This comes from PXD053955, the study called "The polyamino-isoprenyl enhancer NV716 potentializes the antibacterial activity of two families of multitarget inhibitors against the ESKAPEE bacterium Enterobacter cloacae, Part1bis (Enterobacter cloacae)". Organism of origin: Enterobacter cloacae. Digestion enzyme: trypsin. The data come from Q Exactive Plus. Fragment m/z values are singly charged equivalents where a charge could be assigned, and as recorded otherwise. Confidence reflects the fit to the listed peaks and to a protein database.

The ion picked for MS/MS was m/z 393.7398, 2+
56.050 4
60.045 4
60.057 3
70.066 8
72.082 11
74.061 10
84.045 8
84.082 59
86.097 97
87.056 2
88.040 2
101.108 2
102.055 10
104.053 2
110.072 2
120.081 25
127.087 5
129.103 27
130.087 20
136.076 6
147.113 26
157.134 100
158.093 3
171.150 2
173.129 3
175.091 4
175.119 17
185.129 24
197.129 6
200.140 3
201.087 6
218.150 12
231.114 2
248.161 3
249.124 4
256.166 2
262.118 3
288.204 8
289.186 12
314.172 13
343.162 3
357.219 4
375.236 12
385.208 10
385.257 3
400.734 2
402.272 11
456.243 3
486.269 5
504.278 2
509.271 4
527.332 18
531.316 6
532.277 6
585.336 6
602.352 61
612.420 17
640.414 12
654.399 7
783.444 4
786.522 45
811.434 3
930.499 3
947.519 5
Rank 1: AIAELAAK (highly likely)
Modified residues: none; Theoretical neutral mass: 785.4647 Da; Precursor mass error: +0.4 ppm; Explained intensity: 63%; Bonds covered: 6 of 7; Measured neutral mass: 785.465 Da; Order taken from the database: A1-I2
Peak identities:
- y1, 147.113
- y2, 218.150
- y3, 289.186
- y4, 402.272
- y5, 531.316
- y6, 602.352
- b2, 185.129
- b3, 256.166
- b4, 385.208
- y1-18, 129.103
- y1-17, 130.087
- y2-18, 200.140
- a2, 157.134
- internal-AE, 201.087
- internal-IAE, 314.172
- E-18 immonium, 84.045
- K-17 immonium, 84.082
- L/I immonium, 86.097
- K immonium, 101.108
- E immonium, 102.055